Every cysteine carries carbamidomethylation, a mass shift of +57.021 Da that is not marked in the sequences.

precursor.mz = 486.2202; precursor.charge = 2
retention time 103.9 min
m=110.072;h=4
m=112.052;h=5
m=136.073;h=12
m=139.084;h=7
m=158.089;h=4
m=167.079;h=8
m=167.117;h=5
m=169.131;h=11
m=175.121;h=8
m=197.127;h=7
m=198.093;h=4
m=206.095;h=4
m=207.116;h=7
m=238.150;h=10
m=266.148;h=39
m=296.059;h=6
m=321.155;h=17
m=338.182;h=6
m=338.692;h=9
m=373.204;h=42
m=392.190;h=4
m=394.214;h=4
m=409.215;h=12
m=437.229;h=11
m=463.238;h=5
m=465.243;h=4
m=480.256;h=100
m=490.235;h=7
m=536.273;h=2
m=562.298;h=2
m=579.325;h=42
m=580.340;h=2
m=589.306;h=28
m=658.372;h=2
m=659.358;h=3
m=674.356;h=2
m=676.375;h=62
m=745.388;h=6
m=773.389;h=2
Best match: GAS[+79.9663]PVAAYR, almost certain
Modified residues: phosphorylation on S3
Molecular formula: C39H63N12O15P
Precursor mass error: -1.5 ppm
What each peak is: Y immonium 136.073; y1 175.121; int. PV 197.127; b3 296.059; y2-NH3 321.155; y2 338.182; y6++ 338.692; y7-H3PO4++ 373.204; y3-NH3 392.190; y3 409.215; parent-H3PO4++ 437.229; b6-H3PO4 465.243; y4 480.256; y5-NH3 562.298; y5 579.325; y6-NH3 659.358; y6 676.375

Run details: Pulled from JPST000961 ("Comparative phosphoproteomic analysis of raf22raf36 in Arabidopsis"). Species sampled: Arabidopsis thaliana. Digestion enzyme: trypsin. Which instrument? TripleTOF 5600.